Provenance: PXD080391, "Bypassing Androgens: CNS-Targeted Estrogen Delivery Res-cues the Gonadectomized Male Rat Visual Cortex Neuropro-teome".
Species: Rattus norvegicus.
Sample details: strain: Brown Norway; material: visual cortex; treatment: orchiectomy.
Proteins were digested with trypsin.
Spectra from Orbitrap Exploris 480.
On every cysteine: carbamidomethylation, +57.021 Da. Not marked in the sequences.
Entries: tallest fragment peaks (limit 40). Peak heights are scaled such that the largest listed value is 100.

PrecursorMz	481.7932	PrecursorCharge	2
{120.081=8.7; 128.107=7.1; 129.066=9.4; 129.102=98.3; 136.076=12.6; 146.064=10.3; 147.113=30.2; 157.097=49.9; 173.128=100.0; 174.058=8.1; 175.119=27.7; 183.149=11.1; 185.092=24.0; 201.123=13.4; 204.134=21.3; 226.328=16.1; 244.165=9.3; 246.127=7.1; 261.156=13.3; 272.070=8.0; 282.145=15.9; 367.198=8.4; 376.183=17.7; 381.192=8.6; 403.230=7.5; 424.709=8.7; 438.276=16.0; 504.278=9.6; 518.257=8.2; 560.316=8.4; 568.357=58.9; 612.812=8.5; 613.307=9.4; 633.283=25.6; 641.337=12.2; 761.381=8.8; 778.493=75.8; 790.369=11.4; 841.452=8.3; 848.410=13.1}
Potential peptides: {"SPPIPAKPR": 0.99}
Elemental formula: C44H75N13O11; Explained intensity: 32%; Bond coverage: 5 of 8; Protein: Myelin-associated oligodendrocyte basic protein (Mobp, Q63327); Position in protein: 107-115; Species: Rattus norvegicus; Neutral mass: 961.572 Da; Stretches of unproven order: P5-P8
Peak assignments:
175.119: y1+
568.357: y5+
778.493: y7+
438.276: y8++
185.092: b2+
282.145: b3+
157.097: a2+